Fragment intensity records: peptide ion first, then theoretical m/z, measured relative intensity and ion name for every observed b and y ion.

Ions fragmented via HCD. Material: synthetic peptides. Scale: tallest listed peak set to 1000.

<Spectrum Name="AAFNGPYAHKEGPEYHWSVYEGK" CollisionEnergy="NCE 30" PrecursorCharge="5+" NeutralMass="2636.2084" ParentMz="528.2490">
<Mz>143.081 147.113 204.134 290.150 333.177 461.214 490.565 496.240 503.243 558.267 570.270 584.775 595.309 615.957 639.636 682.341 693.990 697.822 726.333 726.341 745.348 783.363 790.854 792.367 832.385 854.902 868.420 923.431 958.950 1005.479</Mz>
<int>517 266 664 87 113 42 70 286 161 53 96 217 129 177 289 409 183 83 667 667 1000 621 135 68 73 164 359 89 65 65</int>
<ann>"b2" "y1" "y2" "b3" "y3" "b5" "b14^3+" "y4" "y8^2+" "b6" "y14^3+" "y9^2+" "y5" "y15^3+" "y16^3+" "y6" "y17^3+" "y11^2+" "y12^2+" "y18^3+" "y19^3+" "y20^3+" "y13^2+" "b8" "y21^3+" "y14^2+" "y7" "y15^2+" "y16^2+" "y8"</ann>
</Spectrum>

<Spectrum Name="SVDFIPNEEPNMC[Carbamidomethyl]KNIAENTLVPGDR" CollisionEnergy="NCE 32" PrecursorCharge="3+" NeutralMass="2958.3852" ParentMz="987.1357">
<Mz>175.119 187.108 290.146 302.135 347.167 444.220 449.203 543.289 562.287 656.373 757.420 859.422 871.463 964.969 1000.506 1029.491 1071.543 1094.012 1151.034 1184.627 1199.560 1256.102 1298.670 1329.636 1426.765 1586.796 1717.836 1831.879 1928.932</Mz>
<int>149 171 13 775 22 1000 376 156 55 77 58 29 130 231 104 46 224 33 39 57 784 38 103 22 37 54 24 13 62</int>
<ann>"y1" "b2" "y2" "b3" "y3" "y4" "b4" "y5" "b5" "y6" "y7" "y15^2+" "y8" "y17^2+" "y9" "y18^2+" "y10" "y19^2+" "y20^2+" "y11" "y21^2+" "y22^2+" "y12" "y23^2+" "y13" "y14" "y15" "y16" "y17"</ann>
</Spectrum>

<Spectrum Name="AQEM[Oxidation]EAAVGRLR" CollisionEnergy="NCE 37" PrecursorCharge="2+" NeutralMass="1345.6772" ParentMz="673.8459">
<Mz>175.119 200.103 288.203 329.146 371.738 501.326 600.394 671.431 742.468 871.511</Mz>
<int>1000 1000 189 538 485 200 210 239 390 259</int>
<ann>"y1" "b2" "y2" "b3" "y7^2+" "y4" "y5" "y6" "y7" "y8"</ann>
</Spectrum>

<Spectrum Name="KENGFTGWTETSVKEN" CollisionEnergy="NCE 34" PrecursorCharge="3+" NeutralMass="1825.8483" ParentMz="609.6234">
<Mz>133.061 258.145 372.188 390.198 489.267 576.299 677.346 734.347 806.389 907.437 920.426 1021.474</Mz>
<int>1000 142 174 663 438 528 774 564 215 179 307 149</int>
<ann>"y1" "b2" "b3" "y3" "y4" "y5" "y6" "b7" "y7" "y8" "b8" "b9"</ann>
</Spectrum>

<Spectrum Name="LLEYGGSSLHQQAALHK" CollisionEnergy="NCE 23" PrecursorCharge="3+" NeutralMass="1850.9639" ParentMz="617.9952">
<Mz>227.175 284.172 356.218 519.281 576.303 610.331 638.841 667.352 748.884 813.405 853.436 869.947</Mz>
<int>302 17 123 29 8 23 88 397 516 1000 7 112</int>
<ann>"b2" "y2" "b3" "b4" "b5" "y11^2+" "y12^2+" "y13^2+" "y14^2+" "y15^2+" "b16^2+" "y16^2+"</ann>
</Spectrum>

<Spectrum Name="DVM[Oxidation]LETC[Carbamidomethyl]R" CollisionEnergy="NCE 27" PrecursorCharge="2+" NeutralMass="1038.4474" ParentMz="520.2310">
<Mz>175.119 215.103 335.150 362.138 413.183 436.197 462.717 475.222 565.240 604.265 678.324 705.312 825.359</Mz>
<int>51 264 66 536 615 347 68 57 680 16 1000 5 664</int>
<ann>"y1" "b2" "y2" "b3" "y6^2+" "y3" "y7^2+" "b4" "y4" "b5" "y5" "b6" "y6"</ann>
</Spectrum>

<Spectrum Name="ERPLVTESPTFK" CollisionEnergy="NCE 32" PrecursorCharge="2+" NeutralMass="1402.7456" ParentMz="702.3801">
<Mz>147.113 286.151 294.181 348.706 395.229 413.227 456.743 492.282 496.288 505.269 555.793 559.808 579.314 595.356 637.859 696.404 708.356 809.404 825.446 908.472 912.479 1009.531 1021.556 1110.579 1118.609 1257.647 1274.710</Mz>
<int>599 587 946 32 116 68 94 597 78 56 55 77 406 321 516 176 58 242 717 138 1000 17 30 681 502 310 36</int>
<ann>"y1" "b2" "y2" "b6^2+" "y3" "b7^2+" "b8^2+" "y4" "b4" "b9^2+" "b10^2+" "y10^2+" "y5" "b5" "y11^2+" "b6" "y6" "y7" "b7" "y8" "b8" "b9" "y9" "b10" "y10" "b11" "y11"</ann>
</Spectrum>

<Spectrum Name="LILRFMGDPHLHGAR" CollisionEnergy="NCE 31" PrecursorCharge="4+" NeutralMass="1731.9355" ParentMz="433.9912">
<Mz>175.119 220.622 227.175 277.164 303.178 345.693 394.215 394.220 440.236 480.244 496.361 502.930 520.282 540.624 553.320 643.429 690.379 946.518</Mz>
<int>76 29 52 28 86 319 1000 1000 291 15 7 50 25 25 379 5 78 6</int>
<ann>"y1" "y4^2+" "b2" "y5^2+" "y3" "y6^2+" "b10^3+" "y7^2+" "y4" "y9^2+" "b4" "y13^3+" "b14^3+" "y14^3+" "y5" "b5" "y6" "b8"</ann>
</Spectrum>

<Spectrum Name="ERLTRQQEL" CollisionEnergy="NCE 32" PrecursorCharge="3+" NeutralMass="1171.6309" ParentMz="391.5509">
<Mz>132.102 286.151 328.696 392.725 399.235 456.754 500.283 521.275 656.384 784.442</Mz>
<int>509 143 339 615 51 1000 51 314 87 61</int>
<ann>"y1" "b2" "b5^2+" "b6^2+" "b3" "b7^2+" "b4" "b8^2+" "b5" "b6"</ann>
</Spectrum>

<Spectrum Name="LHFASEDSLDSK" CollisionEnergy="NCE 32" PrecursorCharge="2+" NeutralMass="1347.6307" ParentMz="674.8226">
<Mz>147.113 234.145 251.150 349.172 398.219 444.198 462.256 469.256 549.288 549.751 556.288 558.254 618.281 664.315 685.330 793.357 800.357 880.389 887.389 951.427 1000.473 1098.495 1115.500 1202.532 1235.554</Mz>
<int>58 218 1000 106 289 3 39 38 122 2 11 3 274 53 10 26 19 104 22 205 6 396 24 4 4</int>
<ann>"y1" "y2" "b2" "y3" "b3" "b8^2+" "y4" "b4" "y5" "y10^2+" "b5" "b10^2+" "y11^2+" "y6" "b6" "y7" "b7" "y8" "b8" "y9" "b9" "y10" "b10" "b11" "y11"</ann>
</Spectrum>

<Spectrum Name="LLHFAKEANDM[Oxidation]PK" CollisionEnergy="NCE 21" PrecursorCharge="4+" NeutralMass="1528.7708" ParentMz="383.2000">
<Mz>147.113 227.175 244.166 253.618 342.191 364.234 380.533 389.522 391.201 420.242 429.545 435.208 455.761 461.896 472.903 474.726 506.228 510.245 512.782 570.296 583.779 620.271 652.309 691.308 820.351</Mz>
<int>29 10 113 18 10 22 36 40 36 10 22 212 56 15 1000 30 94 36 19 124 228 19 36 12 12</int>
<ann>"y1" "b2" "y2" "y4^2+" "b9^3+" "b3" "b10^3+" "y10^3+" "y3" "b7^2+" "b11^3+" "y11^3+" "b8^2+" "b12^3+" "y12^3+" "y8^2+" "y4" "y9^2+" "b9^2+" "b10^2+" "y10^2+" "y5" "y11^2+" "y6" "y7"</ann>
</Spectrum>

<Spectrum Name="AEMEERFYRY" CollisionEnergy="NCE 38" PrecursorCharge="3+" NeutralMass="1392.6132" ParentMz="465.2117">
<Mz>182.081 201.087 324.661 338.182 402.711 467.233 501.246 531.754 597.274 648.314 661.795</Mz>
<int>180 342 9 234 199 601 163 341 1000 332 368</int>
<ann>"y1" "b2" "y4^2+" "y2" "y5^2+" "y6^2+" "y3" "y7^2+" "y8^2+" "y4" "y9^2+"</ann>
</Spectrum>

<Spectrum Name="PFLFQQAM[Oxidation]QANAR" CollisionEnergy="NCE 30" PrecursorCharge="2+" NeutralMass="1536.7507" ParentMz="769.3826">
<Mz>175.119 245.128 246.156 358.213 360.199 431.236 505.281 517.246 559.295 590.780 633.340 647.322 706.330 720.856 761.398 777.367 832.435 905.426 979.471 1033.484 1107.529 1178.566 1180.553 1293.637 1440.705</Mz>
<int>78 1000 58 646 108 110 147 31 129 50 104 36 173 29 130 344 42 421 20 407 8 8 403 204 33</int>
<ann>"y1" "b2" "y2" "b3" "y3" "y4" "b4" "y9^2+" "y5" "y10^2+" "b5" "y11^2+" "y6" "y12^2+" "b6" "y7" "b7" "y8" "b8" "y9" "b9" "b10" "y10" "y11" "y12"</ann>
</Spectrum>

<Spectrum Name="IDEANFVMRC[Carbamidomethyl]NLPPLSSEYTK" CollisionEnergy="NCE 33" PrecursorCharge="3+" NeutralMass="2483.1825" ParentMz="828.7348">
<Mz>147.113 229.118 248.160 358.161 411.224 429.198 462.737 511.264 627.298 714.330 827.415 848.413 897.948 924.467 971.482 1021.520 1028.503 1064.022 1128.543 1186.057 1350.593 1463.677</Mz>
<int>135 325 131 142 78 70 158 506 89 167 114 98 76 531 75 1000 137 107 68 136 170 140</int>
<ann>"y1" "b2" "y2" "b3" "y3" "b4" "y8^2+" "y9^2+" "y5" "y6" "y7" "y14^2+" "y15^2+" "y8" "y16^2+" "y9" "y17^2+" "y18^2+" "y19^2+" "y20^2+" "b11" "b12"</ann>
</Spectrum>